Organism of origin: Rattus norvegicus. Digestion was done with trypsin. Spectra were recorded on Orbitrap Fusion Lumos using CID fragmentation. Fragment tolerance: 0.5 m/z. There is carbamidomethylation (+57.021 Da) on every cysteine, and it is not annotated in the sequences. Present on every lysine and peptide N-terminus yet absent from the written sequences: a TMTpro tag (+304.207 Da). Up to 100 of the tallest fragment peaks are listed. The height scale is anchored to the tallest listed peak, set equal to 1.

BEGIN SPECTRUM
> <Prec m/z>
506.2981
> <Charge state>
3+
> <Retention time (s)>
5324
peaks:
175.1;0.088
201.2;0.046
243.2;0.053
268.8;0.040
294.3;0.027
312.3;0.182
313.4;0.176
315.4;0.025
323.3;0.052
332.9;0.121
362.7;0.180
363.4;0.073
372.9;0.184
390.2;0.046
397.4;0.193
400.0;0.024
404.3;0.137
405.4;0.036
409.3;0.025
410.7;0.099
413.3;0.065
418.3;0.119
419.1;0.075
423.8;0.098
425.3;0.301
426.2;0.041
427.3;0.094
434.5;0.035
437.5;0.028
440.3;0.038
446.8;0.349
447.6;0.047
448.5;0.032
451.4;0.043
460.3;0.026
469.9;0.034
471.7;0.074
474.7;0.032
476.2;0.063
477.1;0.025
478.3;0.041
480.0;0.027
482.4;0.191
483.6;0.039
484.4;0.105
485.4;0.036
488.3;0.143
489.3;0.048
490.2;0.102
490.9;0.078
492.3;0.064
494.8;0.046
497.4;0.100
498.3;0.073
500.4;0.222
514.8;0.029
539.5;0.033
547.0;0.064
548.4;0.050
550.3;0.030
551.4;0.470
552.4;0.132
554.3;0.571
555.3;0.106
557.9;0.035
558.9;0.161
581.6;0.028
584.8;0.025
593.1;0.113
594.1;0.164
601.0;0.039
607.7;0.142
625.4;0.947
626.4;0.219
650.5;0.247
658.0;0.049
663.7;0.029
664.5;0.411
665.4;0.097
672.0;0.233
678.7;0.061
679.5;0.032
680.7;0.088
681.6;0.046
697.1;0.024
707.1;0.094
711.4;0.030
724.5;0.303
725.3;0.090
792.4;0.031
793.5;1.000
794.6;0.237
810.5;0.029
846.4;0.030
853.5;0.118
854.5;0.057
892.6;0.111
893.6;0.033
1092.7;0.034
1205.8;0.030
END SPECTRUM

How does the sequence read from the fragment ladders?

The precursor ion (m/z 506.2981, charge 3+) has a neutral mass of 1515.872 Da.

Series: y; read from: C-terminus; start: water plus a proton (19.018):
y1 175.1: +156.1 = R
y2 312.3: +137.2 = H
y3 425.3: +113.0 = L/I
y4 554.3: +129.0 = E
y5 625.4: +71.1 = A
y6 724.5: +99.1 = V
y7 853.5: +129.0 = E
Remaining mass between the last y ion and MH+: 663.4 = unidentified residues

We read the b series from the N-terminus, starting from a proton (1.007):
b1 404.3: +403.3 = V with the terminal +304.21
b2 551.4: +147.1 = F
b3 664.5: +113.1 = L/I
b4 793.5: +129.0 = E
b5 892.6: +99.1 = V
b7 1092.7: +200.1 = maybe A + E, or L/I + S, or T + V; order not shown
b8 1205.8: +113.1 = L/I
From: last b ion; to: whole peptide (MH+ - H2O); difference: 293.1 = maybe H + R; order not shown

Result: VFLEVAELHR, 1515.873 Da (calculated). The mass differences alone cannot distinguish L from I.

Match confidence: almost certain, 99%
Annotation: 175.1 y1 | 312.3 y2 | 425.3 y3 | 554.3 y4 | 625.4 y5 | 724.5 y6 | 362.7 y6 2+ | 853.5 y7 | 427.3 y7 2+ | 404.3 b1 | 551.4 b2 | 664.5 b3 | 332.9 b3 2+ | 793.5 b4 | 397.4 b4 2+ | 892.6 b5 | 446.8 b5 2+ | 482.4 b6 2+ | 1092.7 b7 | 1205.8 b8 | 672.0 b9 2+ | 418.3 y7-H2O 2+ | 500.4 precursor-H2O 3+ | 405.4 b1 isotope | 426.2 y3 isotope | 552.4 b2 isotope | 555.3 y4 isotope | 626.4 y5 isotope | 665.4 b3 isotope | 725.3 y6 isotope | 794.6 b4 isotope | 854.5 y7 isotope | 893.6 b5 isotope